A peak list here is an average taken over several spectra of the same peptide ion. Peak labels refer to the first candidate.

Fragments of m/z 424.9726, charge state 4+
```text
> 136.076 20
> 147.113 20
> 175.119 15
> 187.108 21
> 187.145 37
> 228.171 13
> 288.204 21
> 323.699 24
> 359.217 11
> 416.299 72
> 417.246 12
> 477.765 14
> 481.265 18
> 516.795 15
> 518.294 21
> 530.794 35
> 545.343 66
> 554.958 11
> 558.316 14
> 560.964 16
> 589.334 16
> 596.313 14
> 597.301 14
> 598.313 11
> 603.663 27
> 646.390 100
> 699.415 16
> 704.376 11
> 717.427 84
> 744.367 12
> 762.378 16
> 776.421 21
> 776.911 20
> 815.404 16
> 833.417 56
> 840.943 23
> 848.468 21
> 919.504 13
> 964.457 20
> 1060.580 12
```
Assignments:
y1 147.113
y3 416.299
y4 545.343
y5 646.390
y5++ 323.699
y6 717.427
y6++ 359.217
b6 762.378
b7 833.417
y6-H2O 699.415
b5-H2O 597.301
b6-H2O 744.367
b7-H2O 815.404
b5-H2O M+1 598.313
Proposed sequence: ETDRLFAM[Oxidation]ATELRK 99%
Monoisotopic mass: 1695.8614 Da; Explained intensity: 52%; Protein match: 3-phosphoshikimate 1-carboxyvinyltransferase (aroA, P0A6D3); Protein positions: 341-354; Residues whose order the peaks leave open: E1-F6, L12-R13

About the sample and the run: This sample is of Escherichia coli origin. Spectra were acquired by HCD fragmentation.